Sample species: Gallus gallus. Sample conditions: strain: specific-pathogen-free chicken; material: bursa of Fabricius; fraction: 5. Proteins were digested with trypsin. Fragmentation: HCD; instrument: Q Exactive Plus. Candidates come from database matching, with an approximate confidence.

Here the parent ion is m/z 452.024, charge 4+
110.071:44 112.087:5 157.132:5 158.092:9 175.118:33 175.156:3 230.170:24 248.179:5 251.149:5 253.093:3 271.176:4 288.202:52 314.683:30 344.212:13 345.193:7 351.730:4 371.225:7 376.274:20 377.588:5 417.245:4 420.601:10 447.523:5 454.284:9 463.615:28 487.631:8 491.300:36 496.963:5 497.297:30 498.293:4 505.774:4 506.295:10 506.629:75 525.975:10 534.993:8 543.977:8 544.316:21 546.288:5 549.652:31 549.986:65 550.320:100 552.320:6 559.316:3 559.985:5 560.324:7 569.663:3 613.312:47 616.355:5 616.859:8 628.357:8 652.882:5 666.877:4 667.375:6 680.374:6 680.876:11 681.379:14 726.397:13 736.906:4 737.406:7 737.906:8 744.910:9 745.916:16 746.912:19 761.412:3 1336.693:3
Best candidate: [TMT6plex]-DK[TMT6plex]AK[TMT6plex]EEELR (confidence 99%)
Mods: a TMT 6/10/11-plex tag on the N-terminus, a TMT 6/10/11-plex tag on K2 and a TMT 6/10/11-plex tag on K4; Molecular formula: C70[13C]12H140N17[15N]3O24; Calculated monoisotopic mass: 1804.0663 Da; Explained intensity: 29%; Cleavages seen: 7 of 8; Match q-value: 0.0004; Order not fixed by the main ion series: A3-K4
Interpreted peaks: R-NH3 immonium at 112.087, y1-NH3 at 158.092, y1 at 175.118, intact tag at 230.170, y2-NH3 at 271.176, y2 at 288.202, b1 at 345.193, b2++ at 351.730, b4+++ at 377.588, y3 at 417.245, b5+++ at 420.601, prec-H2O++++ at 447.523, b6+++ at 463.615, y8+++ at 487.631, b7+++ at 506.629, y4 at 546.288, y7++ at 552.320